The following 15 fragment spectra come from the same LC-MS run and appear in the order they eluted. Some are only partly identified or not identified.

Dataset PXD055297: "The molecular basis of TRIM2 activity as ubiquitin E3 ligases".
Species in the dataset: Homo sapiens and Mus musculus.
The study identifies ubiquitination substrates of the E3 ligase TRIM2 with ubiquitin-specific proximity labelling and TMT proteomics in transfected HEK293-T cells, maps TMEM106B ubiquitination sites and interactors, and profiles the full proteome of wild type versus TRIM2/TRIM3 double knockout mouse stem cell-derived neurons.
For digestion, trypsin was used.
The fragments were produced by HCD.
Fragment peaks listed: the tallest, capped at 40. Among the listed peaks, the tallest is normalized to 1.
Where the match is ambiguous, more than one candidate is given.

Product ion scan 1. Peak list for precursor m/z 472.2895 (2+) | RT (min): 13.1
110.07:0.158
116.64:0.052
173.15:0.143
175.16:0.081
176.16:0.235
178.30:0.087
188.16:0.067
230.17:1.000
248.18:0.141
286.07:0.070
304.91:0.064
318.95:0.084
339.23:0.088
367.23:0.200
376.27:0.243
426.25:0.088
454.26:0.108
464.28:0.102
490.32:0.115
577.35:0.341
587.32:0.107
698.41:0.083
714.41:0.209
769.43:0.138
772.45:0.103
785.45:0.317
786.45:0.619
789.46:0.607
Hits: not identified

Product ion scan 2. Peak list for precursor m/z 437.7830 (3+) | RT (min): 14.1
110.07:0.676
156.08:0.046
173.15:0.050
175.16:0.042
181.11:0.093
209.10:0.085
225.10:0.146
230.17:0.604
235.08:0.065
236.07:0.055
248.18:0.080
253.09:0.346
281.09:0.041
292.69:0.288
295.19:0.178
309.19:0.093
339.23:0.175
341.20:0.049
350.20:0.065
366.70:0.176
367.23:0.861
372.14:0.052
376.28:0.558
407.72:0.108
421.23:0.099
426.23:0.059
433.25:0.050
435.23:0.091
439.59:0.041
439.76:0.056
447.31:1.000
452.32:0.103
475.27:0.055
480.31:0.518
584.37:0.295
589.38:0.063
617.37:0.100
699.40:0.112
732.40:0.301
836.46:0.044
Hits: unknown

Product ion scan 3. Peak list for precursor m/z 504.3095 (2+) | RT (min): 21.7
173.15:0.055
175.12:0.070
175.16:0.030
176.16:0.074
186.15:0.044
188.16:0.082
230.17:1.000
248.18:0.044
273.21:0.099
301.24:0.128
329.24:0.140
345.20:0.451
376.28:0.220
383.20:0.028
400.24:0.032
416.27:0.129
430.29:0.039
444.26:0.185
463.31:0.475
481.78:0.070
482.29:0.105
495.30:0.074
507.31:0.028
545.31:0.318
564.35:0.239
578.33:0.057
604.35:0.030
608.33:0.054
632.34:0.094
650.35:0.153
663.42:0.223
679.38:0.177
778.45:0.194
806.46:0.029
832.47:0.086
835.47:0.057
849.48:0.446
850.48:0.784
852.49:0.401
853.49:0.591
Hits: no peptide assigned

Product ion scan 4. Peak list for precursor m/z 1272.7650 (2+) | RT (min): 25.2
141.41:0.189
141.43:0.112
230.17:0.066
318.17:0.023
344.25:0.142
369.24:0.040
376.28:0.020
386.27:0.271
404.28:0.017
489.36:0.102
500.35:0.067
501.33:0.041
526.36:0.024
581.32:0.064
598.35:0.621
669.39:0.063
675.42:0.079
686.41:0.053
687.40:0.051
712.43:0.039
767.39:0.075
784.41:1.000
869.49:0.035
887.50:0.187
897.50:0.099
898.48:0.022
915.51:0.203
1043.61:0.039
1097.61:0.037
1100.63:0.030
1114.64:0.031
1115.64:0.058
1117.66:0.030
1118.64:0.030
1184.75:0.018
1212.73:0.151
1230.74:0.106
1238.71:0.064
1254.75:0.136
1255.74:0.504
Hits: none found

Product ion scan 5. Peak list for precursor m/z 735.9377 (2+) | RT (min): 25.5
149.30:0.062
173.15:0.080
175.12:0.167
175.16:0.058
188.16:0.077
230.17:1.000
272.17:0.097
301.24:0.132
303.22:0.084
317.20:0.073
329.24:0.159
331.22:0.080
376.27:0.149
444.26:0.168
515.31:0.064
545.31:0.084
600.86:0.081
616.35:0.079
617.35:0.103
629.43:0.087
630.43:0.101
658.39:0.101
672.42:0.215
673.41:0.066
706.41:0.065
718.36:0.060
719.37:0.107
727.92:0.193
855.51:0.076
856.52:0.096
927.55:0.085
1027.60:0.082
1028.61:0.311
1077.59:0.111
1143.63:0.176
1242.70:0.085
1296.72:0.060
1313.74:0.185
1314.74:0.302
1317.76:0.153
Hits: {"(+229.16)-VDTAPEK(+229.16)PR": "fairly high"}
From protein: Histone-lysine N-methyltransferase NSD3 (Nsd3, Q6P2L6)
Organism: Mus musculus
Matched peaks:
| m/z | ion |
|---|---|
| 175.12 | y1 |
| 230.17 | whole tag |
| 272.17 | y2 |
| 301.24 | a1 |
| 329.24 | b1 |
| 444.26 | b2 |
| 545.31 | b3 |
| 616.35 | b4 |
| 629.43 | y3 |
| 855.51 | y5 |
| 1027.60 | y7 |

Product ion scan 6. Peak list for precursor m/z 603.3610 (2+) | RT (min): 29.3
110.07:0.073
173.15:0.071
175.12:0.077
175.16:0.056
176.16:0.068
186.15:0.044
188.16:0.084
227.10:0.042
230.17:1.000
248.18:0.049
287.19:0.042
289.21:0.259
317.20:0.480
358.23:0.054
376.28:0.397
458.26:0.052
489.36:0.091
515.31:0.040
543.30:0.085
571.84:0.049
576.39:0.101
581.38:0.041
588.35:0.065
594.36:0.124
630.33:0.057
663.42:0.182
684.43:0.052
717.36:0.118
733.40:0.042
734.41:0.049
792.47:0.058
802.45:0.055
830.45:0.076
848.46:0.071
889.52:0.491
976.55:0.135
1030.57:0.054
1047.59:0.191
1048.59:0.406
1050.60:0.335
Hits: {"(+229.16)-SPESSIK(+229.16)": "medium", "(+229.16)-SPESSLK(+229.16)": "very low"}
These differ only by I and L, which have the same mass.
Matched peaks, assuming the first:
| m/z | ion |
|---|---|
| 227.10 | internal PE |
| 230.17 | whole tag |
| 289.21 | a1 |
| 317.20 | b1 |
| 376.28 | y1 |
| 489.36 | y2 |
| 515.31 | a3 |
| 543.30 | b3 |
| 576.39 | y3 |
| 594.36 | prec-H2O++ |
| 630.33 | b4 |
| 663.42 | y4 |
| 717.36 | b5 |
| 792.47 | y5 |
| 802.45 | a6 |
| 830.45 | b6 |
| 889.52 | y6 |

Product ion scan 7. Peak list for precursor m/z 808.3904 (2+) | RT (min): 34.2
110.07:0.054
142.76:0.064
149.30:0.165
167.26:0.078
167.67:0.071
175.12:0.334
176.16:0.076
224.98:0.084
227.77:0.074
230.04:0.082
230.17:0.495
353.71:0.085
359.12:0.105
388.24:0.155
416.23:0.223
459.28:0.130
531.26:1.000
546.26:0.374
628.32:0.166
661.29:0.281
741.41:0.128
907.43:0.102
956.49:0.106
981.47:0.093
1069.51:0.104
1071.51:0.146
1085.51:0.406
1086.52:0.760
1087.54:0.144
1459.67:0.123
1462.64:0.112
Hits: {"(+229.16)-GEDPLVDDQNER": "fairly high"}
Matched peaks:
| m/z | ion |
|---|---|
| 175.12 | y1 |
| 230.17 | whole tag |
| 359.12 | internal DDQ |
| 388.24 | a2 |
| 416.23 | b2 |
| 531.26 | b3 |
| 546.26 | y4 |
| 628.32 | b4 |
| 661.29 | y5 |
| 741.41 | b5 |
| 1085.51 | y9 |

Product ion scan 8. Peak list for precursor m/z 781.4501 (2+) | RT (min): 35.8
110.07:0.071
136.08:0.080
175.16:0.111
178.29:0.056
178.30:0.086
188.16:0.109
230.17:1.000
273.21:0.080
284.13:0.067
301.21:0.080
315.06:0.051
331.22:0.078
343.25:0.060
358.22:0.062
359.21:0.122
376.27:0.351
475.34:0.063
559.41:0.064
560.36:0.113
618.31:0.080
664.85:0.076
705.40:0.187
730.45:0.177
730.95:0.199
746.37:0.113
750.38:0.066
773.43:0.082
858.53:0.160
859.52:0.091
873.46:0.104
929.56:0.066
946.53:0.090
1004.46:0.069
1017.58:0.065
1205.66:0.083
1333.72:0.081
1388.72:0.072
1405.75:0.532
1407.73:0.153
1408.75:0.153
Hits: unassigned

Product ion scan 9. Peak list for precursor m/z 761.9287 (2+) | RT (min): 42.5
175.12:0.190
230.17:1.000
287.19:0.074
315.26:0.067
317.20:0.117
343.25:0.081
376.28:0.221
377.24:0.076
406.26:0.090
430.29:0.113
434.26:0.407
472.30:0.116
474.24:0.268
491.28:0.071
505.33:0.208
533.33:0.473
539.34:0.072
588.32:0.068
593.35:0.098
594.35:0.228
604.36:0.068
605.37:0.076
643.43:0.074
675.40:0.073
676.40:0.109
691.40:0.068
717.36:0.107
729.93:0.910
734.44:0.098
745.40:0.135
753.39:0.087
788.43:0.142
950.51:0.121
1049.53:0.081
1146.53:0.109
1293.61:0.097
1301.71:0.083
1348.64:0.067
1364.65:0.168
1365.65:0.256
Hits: {"(+229.16)-IETPQGEYK(+229.16)": "medium"}
Matched peaks:
| m/z | ion |
|---|---|
| 230.17 | whole tag |
| 315.26 | a1 |
| 343.25 | b1 |
| 376.28 | y1 |
| 472.30 | b2 |
| 539.34 | y2 |
| 950.51 | y6 |
Apparently also in the isolation window: (+229.16)-FGGLAAGEDNGQR (2+, m/z 760.88): y1 175.12, b2 434.26, y4 474.24, b3 491.28, b4 604.36, b5 675.40

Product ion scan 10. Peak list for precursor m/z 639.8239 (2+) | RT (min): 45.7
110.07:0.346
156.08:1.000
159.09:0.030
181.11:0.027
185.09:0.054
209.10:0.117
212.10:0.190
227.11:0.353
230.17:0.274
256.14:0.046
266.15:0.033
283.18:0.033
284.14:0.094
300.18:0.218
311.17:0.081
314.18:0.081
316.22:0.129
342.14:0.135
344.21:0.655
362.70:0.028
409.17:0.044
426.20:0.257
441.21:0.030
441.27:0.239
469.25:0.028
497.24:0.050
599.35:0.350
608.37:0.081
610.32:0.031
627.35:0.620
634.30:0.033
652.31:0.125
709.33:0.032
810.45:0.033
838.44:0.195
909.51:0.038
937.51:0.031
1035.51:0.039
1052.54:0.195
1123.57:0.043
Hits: not identified

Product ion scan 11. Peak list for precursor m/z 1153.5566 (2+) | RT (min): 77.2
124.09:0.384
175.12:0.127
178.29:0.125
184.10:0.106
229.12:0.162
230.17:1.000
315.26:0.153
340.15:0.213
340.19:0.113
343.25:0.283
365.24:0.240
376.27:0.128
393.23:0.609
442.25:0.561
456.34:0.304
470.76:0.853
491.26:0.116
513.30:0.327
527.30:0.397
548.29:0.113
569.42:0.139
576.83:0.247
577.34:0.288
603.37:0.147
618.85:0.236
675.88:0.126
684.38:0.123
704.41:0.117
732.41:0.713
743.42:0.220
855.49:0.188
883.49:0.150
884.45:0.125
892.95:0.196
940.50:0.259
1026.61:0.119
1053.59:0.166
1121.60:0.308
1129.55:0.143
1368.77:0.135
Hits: no confident match

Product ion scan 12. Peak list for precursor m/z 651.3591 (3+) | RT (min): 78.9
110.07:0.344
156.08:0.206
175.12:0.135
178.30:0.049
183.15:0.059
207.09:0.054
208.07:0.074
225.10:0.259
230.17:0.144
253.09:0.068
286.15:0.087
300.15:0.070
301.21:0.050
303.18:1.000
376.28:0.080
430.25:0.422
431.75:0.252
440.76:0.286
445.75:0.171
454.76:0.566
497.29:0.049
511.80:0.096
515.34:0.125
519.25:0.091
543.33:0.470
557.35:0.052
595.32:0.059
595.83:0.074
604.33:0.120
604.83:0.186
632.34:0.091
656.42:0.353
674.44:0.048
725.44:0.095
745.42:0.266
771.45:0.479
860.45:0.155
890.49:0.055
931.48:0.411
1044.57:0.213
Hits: no reliable match

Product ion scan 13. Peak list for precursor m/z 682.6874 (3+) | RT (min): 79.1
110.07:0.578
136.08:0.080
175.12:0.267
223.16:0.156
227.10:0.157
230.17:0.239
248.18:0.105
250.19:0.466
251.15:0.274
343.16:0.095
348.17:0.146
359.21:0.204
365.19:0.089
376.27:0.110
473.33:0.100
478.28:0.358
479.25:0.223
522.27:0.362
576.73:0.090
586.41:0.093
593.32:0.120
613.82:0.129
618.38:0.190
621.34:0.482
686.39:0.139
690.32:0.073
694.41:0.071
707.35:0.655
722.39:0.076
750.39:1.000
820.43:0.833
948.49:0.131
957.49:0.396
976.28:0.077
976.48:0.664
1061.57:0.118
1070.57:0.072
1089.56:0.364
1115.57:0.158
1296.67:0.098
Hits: none found

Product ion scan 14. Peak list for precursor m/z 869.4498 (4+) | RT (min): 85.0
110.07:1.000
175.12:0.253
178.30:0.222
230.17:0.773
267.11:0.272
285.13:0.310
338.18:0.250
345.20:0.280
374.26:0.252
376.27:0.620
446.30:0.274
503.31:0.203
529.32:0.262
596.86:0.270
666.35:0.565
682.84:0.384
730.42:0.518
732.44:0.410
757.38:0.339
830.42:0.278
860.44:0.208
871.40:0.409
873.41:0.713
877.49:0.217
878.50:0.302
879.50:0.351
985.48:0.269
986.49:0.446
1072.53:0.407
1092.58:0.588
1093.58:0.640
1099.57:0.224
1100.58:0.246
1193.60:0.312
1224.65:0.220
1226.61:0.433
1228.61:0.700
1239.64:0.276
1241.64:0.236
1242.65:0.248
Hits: unknown

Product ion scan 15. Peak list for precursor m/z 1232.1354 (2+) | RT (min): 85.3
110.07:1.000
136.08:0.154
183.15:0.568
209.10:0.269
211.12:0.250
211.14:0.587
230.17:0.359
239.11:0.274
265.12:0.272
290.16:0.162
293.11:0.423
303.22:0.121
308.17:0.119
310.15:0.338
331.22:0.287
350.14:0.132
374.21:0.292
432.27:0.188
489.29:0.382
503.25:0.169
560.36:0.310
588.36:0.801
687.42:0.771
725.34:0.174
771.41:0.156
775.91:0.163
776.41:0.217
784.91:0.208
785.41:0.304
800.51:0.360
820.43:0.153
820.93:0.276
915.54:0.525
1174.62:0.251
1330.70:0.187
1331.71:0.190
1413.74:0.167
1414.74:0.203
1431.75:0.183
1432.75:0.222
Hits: unidentified